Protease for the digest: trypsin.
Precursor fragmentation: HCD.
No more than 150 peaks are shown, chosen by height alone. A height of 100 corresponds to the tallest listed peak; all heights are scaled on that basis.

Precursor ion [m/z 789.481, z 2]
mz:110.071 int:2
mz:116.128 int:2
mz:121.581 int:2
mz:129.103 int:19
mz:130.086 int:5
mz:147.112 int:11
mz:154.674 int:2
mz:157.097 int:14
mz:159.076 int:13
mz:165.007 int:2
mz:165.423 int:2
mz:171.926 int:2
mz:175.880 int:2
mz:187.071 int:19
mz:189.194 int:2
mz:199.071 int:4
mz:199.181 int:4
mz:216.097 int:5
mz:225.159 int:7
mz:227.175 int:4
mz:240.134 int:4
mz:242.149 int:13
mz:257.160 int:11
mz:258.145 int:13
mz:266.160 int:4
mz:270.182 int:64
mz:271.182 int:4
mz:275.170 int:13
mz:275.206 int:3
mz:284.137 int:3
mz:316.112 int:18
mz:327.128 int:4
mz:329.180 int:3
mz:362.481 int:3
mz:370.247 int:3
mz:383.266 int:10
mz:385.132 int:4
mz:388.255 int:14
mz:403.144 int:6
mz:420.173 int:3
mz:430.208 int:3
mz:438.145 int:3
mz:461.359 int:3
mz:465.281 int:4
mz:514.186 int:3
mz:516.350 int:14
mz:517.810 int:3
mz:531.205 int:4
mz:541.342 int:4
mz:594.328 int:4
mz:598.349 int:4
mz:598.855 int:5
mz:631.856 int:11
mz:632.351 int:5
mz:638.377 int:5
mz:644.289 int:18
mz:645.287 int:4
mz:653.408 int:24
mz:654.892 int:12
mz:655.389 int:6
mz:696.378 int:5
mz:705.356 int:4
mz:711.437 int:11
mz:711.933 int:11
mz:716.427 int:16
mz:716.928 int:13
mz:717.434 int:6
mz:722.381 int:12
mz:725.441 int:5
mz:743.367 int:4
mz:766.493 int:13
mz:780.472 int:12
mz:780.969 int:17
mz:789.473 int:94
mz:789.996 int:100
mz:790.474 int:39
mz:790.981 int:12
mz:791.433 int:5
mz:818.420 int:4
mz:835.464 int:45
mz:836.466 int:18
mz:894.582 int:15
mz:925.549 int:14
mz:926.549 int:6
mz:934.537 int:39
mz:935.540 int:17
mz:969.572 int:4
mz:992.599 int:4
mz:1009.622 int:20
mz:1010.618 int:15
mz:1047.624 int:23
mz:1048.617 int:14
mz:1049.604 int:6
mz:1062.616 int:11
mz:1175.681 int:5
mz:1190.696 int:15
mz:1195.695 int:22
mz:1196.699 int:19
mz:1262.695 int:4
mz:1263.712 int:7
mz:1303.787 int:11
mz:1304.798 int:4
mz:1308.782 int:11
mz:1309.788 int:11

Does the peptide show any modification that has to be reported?
No, none.

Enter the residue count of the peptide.
Length: 13 residues.

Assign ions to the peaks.
immonium H 110.071, a2 129.103, y1-NH3 130.086, y1 147.112, b2 157.097, internal LL-CO 199.181, internal LL 227.175, internal LQ 242.149, y2-H2O 257.160, y2-NH3 258.145, internal HK 266.160, b3 270.182, b3 13C 271.182, y2 275.170, y3-H2O 370.247, b4 383.266, y3 388.255, internal WDK 430.208, y4 516.350, y9^2 598.349, y9^2 13C 598.855, y5 653.408, y10^2 654.892, y10^2 13C 655.389, y11^2 711.437, y11^2 13C 711.933, b12^2 716.427, b12^2 13C 716.928, b12^2 13C2 717.434, y6 766.493, p-H2O^2 780.472, p-NH3^2 780.969, y7 894.582, b8 925.549, b8 13C 926.549, y8-NH3 992.599, y8 1009.622, y8 13C 1010.618, b9 1062.616, b10 1190.696, y9 1195.695, y9 13C 1196.699, b11 1303.787, b11 13C 1304.798, y10 1308.782, y10 13C 1309.788

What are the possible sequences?
GVLLWDKIHKLQK
Posterior probability: 99%
Next best: none close

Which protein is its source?
5'-nucleotidase domain-containing protein 3 (NT5DC3, Q86UY8), residues 349 to 361.